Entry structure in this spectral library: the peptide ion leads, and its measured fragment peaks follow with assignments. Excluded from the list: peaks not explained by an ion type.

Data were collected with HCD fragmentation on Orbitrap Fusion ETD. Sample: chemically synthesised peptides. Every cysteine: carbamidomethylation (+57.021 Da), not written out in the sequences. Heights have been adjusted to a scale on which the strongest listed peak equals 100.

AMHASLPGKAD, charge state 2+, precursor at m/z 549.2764
110.071=77 imm. H,127.087=8 int(PG-CO),155.081=16 int(PG),159.076=8 int(AS),187.070=7 y2-H2O,
205.081=17 y2,209.103=20 int(HA),244.130=17 y5 2+,283.176=62 int(PGK),322.134=17 b3-H2O,
340.144=54 b3,354.215=7 int(PGKA),411.181=33 b4,439.233=7 y9-H2O 2+,448.236=100 y9 2+,
473.750=19 b10-H2O 2+,482.755=32 b10 2+,487.247=74 y5,498.214=19 b5,540.271=28 prec-H2O 2+,
540.763=8 prec-NH3 2+,583.300=16 a6,593.285=48 b6-H2O,600.342=6 y6,611.298=49 b6,
687.366=23 y7,758.400=31 y8,765.371=18 b8
Probability: 99%

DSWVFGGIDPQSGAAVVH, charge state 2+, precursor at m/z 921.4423
110.071=5 imm. H,120.081=8 imm. F,156.077=9 y1,159.092=50 imm. W,255.145=6 y2,
274.118=5 int(SW),354.216=6 y3,371.134=77 b3-H2O,389.145=83 b3,425.251=6 y4,
488.215=41 b4,512.253=4 int(PQSGAA),553.310=8 y6,635.291=5 b5,640.341=9 y7,
865.450=100 y9,912.432=27 prec-H2O 2+,980.482=42 y10,1093.563=14 y11,1150.574=19 y12,
1207.600=55 y13,1354.686=62 y14,1453.730=8 y15
Probability: 99%